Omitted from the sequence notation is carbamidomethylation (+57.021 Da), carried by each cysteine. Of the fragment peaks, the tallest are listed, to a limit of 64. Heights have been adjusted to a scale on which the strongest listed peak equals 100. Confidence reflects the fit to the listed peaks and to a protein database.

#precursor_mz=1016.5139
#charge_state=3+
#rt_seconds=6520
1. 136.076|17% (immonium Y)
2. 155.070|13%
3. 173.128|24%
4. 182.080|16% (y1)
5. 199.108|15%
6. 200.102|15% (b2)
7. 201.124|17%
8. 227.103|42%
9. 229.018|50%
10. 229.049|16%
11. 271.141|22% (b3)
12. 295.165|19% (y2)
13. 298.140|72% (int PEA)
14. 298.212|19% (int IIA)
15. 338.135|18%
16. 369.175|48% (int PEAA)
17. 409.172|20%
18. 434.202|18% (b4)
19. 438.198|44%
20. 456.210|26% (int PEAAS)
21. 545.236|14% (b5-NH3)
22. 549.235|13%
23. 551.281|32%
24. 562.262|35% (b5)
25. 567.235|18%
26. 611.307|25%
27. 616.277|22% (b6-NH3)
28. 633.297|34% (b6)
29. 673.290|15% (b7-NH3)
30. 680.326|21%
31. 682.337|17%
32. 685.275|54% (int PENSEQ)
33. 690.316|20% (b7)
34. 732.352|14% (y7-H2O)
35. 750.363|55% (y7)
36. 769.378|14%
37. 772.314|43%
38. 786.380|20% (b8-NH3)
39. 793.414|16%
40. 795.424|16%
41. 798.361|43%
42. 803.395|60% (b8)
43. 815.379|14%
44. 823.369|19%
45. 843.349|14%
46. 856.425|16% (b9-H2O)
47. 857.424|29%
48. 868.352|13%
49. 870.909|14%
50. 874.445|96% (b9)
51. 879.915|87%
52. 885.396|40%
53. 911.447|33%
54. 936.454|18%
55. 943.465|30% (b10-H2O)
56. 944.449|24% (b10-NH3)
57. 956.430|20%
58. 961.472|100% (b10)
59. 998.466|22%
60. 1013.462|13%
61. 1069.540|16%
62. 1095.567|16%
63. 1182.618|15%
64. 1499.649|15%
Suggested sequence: QAAYQAGLASPENSEQLIIALEPEAASIY
Chance of being right: 0.90
Monoisotopic mass: 3046.5135 Da | Mass error: +2.1 ppm | Protein match: Heat shock 70 kDa protein 12A (HSPA12A, O43301) | Species: Homo sapiens | Measured neutral mass: 3046.520 Da | Residues whose order the peaks leave open: Q1-A2, P11-E22, P23-S27

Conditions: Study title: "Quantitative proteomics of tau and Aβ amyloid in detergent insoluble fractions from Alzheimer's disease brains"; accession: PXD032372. The origin of the sample is Homo sapiens. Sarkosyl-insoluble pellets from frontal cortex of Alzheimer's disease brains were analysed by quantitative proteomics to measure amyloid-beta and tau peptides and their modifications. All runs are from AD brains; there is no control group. The sample: material: frontal cortex; clinical group: Alzheimer's disease. The proteins had been digested by trypsin. Spectra were acquired by HCD fragmentation; the instrument was Orbitrap Eclipse.